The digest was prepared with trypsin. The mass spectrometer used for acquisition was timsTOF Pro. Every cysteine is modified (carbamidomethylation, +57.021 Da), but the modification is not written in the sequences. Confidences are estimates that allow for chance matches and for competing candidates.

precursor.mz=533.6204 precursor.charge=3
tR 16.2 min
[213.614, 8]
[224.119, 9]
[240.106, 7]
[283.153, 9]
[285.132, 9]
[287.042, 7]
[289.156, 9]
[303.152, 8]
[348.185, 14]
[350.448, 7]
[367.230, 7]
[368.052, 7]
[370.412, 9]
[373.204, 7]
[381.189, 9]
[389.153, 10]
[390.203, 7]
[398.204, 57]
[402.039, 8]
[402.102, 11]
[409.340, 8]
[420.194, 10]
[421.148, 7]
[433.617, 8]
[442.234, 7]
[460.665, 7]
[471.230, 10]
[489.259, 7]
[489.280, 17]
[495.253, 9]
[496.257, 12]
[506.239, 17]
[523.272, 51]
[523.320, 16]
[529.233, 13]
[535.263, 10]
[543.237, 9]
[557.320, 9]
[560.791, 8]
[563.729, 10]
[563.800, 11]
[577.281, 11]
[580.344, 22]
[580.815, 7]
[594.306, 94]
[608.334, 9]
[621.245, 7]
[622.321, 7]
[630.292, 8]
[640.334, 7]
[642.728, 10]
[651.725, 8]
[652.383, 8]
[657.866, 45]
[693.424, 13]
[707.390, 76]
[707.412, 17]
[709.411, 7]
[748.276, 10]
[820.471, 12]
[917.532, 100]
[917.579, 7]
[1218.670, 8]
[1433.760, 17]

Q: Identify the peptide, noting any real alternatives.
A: FHPGDKPILAPHNR
Confidence in the match: 99%

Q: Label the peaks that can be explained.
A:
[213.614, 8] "y3(2+)"
[224.119, 9] "?"
[240.106, 7] "?"
[283.153, 9] "?"
[285.132, 9] "b2"
[287.042, 7] "?"
[289.156, 9] "y2"
[303.152, 8] "?"
[348.185, 14] "?"
[350.448, 7] "?"
[367.230, 7] "?"
[368.052, 7] "?"
[370.412, 9] "?"
[373.204, 7] "?"
[381.189, 9] "b7-18(2+)"
[389.153, 10] "?"
[390.203, 7] "?"
[398.204, 57] "internal-PGDK"
[402.039, 8] "?"
[402.102, 11] "?"
[409.340, 8] "?"
[420.194, 10] "internal-APHN"
[421.148, 7] "?"
[433.617, 8] "?"
[442.234, 7] "?"
[460.665, 7] "?"
[471.230, 10] "?"
[489.259, 7] "?"
[489.280, 17] "?"
[495.253, 9] "internal-PGDKP"
[496.257, 12] "?"
[506.239, 17] "y4-17"
[523.272, 51] "y4"
[523.320, 16] "y9(2+)"
[529.233, 13] "?"
[535.263, 10] "?"
[543.237, 9] "?"
[557.320, 9] "?"
[560.791, 8] "?"
[563.729, 10] "?"
[563.800, 11] "?"
[577.281, 11] "y5-17"
[580.344, 22] "?"
[580.815, 7] "?"
[594.306, 94] "y5"
[608.334, 9] "internal-PGDKPI"
[621.245, 7] "?"
[622.321, 7] "?"
[630.292, 8] "?"
[640.334, 7] "?"
[642.728, 10] "?"
[651.725, 8] "?"
[652.383, 8] "?"
[657.866, 45] "y12(2+)"
[693.424, 13] "?"
[707.390, 76] "y6"
[707.412, 17] "?"
[709.411, 7] "?"
[748.276, 10] "?"
[820.471, 12] "y7"
[917.532, 100] "y8"
[917.579, 7] "?"
[1218.670, 8] "?"
[1433.760, 17] "y13-18"

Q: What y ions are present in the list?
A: y2, y3, y4, y5, y6, y7, y8, y9 and y12.

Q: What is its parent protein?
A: complement subcomponent C1r (C1rs-B, Q9DGC1, Cyprinus carpio), residues 96 to 109 (not unique: other genes encoding it, 2).

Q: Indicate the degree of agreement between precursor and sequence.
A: Using the theoretical m/z of 533.6232, one obtains an error of -5.2 ppm.

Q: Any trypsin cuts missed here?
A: None present.